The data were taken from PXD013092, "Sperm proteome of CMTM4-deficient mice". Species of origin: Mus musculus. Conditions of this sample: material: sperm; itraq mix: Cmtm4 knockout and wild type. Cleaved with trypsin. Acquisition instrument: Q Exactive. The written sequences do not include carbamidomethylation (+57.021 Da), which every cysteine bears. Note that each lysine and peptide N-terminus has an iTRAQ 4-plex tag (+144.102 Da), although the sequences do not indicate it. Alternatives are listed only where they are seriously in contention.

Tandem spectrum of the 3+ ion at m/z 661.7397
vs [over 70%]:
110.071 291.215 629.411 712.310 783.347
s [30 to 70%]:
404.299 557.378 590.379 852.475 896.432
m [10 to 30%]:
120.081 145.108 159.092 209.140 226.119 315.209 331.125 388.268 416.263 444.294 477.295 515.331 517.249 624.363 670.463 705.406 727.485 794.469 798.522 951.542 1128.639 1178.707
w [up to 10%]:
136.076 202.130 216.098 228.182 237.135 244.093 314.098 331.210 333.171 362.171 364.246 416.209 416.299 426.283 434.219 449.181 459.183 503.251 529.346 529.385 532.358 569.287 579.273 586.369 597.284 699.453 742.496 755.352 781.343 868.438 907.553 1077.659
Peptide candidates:
* VSILIGASQDLIPQLK (0.99)
Modified residues: only the fixed ones; Chemical formula: C85[13C]6H159N21[15N]2O25; Calculated monoisotopic mass: 1982.2019 Da; Intensity explained: 46%; Bonds covered: 12 of 15; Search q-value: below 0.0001; Protein's organism: Mus musculus; Measured neutral mass: 1982.197 Da; Order not fixed by the main ion series: V1-S2, S8-D10
Annotated peaks:
  145.108 cleaved tag
  216.098 internal SQ
  226.119 internal PQ
  244.093 internal QD
  291.215 y1
  315.209 y4^2
  331.125 internal SQD
  331.210 b2
  404.299 y2
  416.299 a3
  426.283 b3-H2O
  444.294 b3
  477.295 y7-NH3^2
  515.331 y3-NH3
  529.385 a4
  532.358 y3
  557.378 b4
  629.411 y4
  670.463 b5
  705.406 y12-NH3^2
  727.485 b6
  742.496 y5
  798.522 b7
  1128.639 b10